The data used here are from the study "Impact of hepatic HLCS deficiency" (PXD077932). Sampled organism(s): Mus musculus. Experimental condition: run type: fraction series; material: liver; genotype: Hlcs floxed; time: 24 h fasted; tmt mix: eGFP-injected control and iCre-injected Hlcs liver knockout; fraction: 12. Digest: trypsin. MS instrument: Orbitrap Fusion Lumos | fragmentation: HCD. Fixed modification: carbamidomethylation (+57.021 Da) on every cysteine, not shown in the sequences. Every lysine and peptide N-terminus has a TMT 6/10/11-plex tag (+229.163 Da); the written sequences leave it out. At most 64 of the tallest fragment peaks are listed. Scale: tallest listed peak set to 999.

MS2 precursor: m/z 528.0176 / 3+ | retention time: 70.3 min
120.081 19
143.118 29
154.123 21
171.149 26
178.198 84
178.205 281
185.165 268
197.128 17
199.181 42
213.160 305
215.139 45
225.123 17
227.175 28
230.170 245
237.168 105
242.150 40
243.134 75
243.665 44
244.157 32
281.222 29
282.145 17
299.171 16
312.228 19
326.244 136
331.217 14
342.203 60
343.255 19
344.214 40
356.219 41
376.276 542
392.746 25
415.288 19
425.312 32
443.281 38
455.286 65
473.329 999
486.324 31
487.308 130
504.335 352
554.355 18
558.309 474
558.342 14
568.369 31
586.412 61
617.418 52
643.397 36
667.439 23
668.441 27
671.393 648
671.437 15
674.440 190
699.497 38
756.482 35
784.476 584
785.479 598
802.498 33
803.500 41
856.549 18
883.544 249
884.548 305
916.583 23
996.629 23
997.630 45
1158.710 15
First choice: NVDIIVLLPK, very high, 99%
Mods: only the fixed ones; Mass error: +2.4 ppm; Cleavages seen: 9 of 9; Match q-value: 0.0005; Organism: Mus musculus
Peaks accounted for: {"185.165": "internal IV-CO", "199.181": "internal II-CO", "213.160": "internal IV", "227.175": "internal II", "230.170": "cleaved tag", "237.168": "y2++", "326.244": "internal IIV", "342.203": "internal DII", "344.214": "b1+", "376.276": "y1+", "415.288": "a2+", "443.281": "b2+", "473.329": "y2+", "558.309": "b3+", "586.412": "y3+", "643.397": "a4+", "671.393": "b4+", "699.497": "y4+", "756.482": "a5+", "784.476": "b5+", "785.479": "b5+ M+1", "883.544": "b6+", "996.629": "b7+"}